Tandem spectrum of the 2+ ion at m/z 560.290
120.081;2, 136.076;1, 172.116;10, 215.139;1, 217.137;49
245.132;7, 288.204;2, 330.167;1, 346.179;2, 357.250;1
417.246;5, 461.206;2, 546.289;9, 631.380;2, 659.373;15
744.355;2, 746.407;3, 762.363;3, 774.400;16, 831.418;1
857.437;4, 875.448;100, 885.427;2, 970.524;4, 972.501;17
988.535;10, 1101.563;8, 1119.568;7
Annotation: y2 +RL 288.204 | y3 +E 417.246 | y4 +E 546.289 | y5 +L 659.373 | y6 +D 774.400 | y7 +T 875.448 | y8 +I 988.535 | b2 +MI 245.132 | b3 +T 346.179 | b4 +D 461.206 | y7-H2O 857.437 | y8-H2O 970.524 | a2 217.137 | parent 1119.568 | internal IT 215.139 | internal ITD 330.167
Call: MITDLEERL
Estimated confidence: 99%
Other candidates: none close
Formula: C47H82N12O17S; Calculated monoisotopic mass: 1118.5642 Da; Backbone bonds with an ion: 7 of 8; Organism: Homo sapiens; Observed mass: 1118.565 Da

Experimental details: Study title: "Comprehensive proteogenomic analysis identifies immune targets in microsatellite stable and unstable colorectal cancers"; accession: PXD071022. Sample species: Homo sapiens. Experimental condition: material: primary tumor tissue (large intestine); clinical group: colorectal adenocarcinoma; extract: HLA class I peptides (W6/32 immunoprecipitation). Undigested sample; no protease applied. Source instrument: Orbitrap Ascend.